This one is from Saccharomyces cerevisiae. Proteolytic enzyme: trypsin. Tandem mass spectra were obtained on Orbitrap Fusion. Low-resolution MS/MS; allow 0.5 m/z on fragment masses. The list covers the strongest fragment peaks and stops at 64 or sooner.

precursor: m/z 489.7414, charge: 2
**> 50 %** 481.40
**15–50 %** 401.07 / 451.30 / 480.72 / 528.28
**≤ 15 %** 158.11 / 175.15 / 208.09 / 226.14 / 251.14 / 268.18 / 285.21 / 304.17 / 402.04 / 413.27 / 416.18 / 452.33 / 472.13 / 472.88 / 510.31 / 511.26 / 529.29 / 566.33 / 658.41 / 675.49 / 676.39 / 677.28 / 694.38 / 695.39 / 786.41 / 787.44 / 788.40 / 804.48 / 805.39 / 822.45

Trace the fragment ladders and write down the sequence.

Converting the precursor at m/z 489.7414 (2+) to neutral mass gives 977.468 Da.

y series | from C-terminus | start H2O + H+ (19.018):
y1 175.15: +156.13 = R
y2 304.17: +129.02 = E
y3 451.30: +147.13 = F
y4 566.33: +115.03 = D
y5 694.38: +128.05 = K/Q
Remaining mass between the last y ion and MH+: 284.10 = possibly F + H, or H + M(+15.99), or K/Q + R (order not shown)

The b-ion series, read from the N-terminus, with a start of 1.007 (one proton):
b2 285.21: +284.20 = possibly F + H, or H + M(+15.99), or K/Q + R (order not shown)
b3 413.27: +128.06 = K/Q
b4 528.28: +115.01 = D
b5 675.49: +147.21 = F
b6 804.48: +128.99 = E
Gap from the last b ion to MH+ - H2O: 155.98 = R

The steps fix [gap 284.20](K/Q)DFER, where a mass stands for residues that they leave open.

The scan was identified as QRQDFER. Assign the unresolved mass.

284.20 = QR (calculated 284.160)
Peptide mass: 977.468 Da (calculated).

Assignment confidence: 0.98
What each peak is: 175.15 is y1; 304.17 is y2; 451.30 is y3; 566.33 is y4; 694.38 is y5; 285.21 is b2; 413.27 is b3; 528.28 is b4; 675.49 is b5; 804.48 is b6; 677.28 is y5-NH3; 268.18 is b2-NH3; 510.31 is b4-H2O; 786.41 is b6-H2O; 787.44 is b6-NH3; 480.72 is precursor-H2O++; 452.33 is y3 M+1; 529.29 is b4 M+1; 695.39 is y5 M+1; 788.40 is b6-NH3 M+1; 805.39 is b6 M+1